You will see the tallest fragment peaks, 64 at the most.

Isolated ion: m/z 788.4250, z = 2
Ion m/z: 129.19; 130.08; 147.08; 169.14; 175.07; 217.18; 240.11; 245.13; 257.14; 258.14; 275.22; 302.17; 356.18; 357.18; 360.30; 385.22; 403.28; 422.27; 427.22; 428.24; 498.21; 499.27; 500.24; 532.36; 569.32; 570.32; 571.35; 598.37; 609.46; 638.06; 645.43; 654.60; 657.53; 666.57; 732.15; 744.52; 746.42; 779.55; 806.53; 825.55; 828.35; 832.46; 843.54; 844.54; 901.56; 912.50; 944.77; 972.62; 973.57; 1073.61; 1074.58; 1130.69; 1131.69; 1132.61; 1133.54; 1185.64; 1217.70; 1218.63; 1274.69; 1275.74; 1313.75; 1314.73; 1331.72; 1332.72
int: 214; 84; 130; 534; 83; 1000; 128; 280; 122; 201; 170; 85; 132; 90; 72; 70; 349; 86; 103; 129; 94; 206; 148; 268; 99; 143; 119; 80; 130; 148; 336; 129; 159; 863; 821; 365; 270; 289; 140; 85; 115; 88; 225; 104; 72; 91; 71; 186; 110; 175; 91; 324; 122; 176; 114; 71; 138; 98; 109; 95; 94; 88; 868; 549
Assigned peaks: 147.08 [y1 +K], 275.22 [y2 +Q], 403.28 [y3 +K], 532.36 [y4 +E], 645.43 [y5 +L], 744.52 [y6 +V], 843.54 [y7 +V], 422.27 [y7²⁺], 972.62 [y8 +E], 1073.61 [y9 +T], 1130.69 [y10 +G], 1217.70 [y11 +S], 609.46 [y11²⁺], 1274.69 [y12 +G], 638.06 [y12²⁺], 1331.72 [y13 +G], 666.57 [y13²⁺], 732.15 [y14²⁺ +M], 245.13 [b2 +IM], 302.17 [b3 +G], 832.46 [b9], 257.14 [y2-H2O], 258.14 [y2-NH3], 385.22 [y3-H2O], 825.55 [y7-H2O], 1313.75 [y13-H2O], 428.24 [b5-H2O], 217.18 [a2], 779.55 [prec-H2O²⁺], 844.54 [y7+i], 973.57 [y8+i], 1074.58 [y9+i], 1131.69 [y10+i], 1218.63 [y11+i], 1275.74 [y12+i], 1332.72 [y13+i]
Proposed sequence: IMGGSGTEVVLEKQK, high
Molecular formula: C67H118N18O23S
Intensity explained: 71%
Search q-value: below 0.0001
Protein match: Leucine zipper protein 1 (Luzp1, Q8R4U7)
Order not shown by the fragments: none

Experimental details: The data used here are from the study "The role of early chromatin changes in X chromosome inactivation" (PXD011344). The sample comes from Mus musculus. Sample conditions: strain: TX1072 female embryonic stem cell line or derived clone; material: embryonic stem cell nuclear extract; extract: anti-FLAG immunoprecipitation, on-bead digest. The protein sample was treated with trypsin for digestion. Instrument used: Orbitrap Fusion. Fragmentation used: HCD. Expect fragment mass errors of up to 0.5 m/z.